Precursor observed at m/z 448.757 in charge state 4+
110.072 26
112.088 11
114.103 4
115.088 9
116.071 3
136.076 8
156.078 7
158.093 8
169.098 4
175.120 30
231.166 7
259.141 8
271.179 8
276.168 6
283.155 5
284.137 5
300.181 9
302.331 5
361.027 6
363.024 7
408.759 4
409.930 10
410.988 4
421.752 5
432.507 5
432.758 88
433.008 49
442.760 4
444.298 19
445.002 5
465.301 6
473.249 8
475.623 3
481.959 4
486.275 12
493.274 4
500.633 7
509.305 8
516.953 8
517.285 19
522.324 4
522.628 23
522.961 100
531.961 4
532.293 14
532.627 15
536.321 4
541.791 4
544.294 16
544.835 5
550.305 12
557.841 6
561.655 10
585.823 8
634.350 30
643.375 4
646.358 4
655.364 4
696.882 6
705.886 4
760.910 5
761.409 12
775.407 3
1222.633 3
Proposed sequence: no reliable match
Precursor neutral mass: 1790.999 Da

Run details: In terms of species, the sample is from Mus musculus. Proteolysis was carried out with trypsin. These are HCD spectra acquired on Q Exactive HF-X.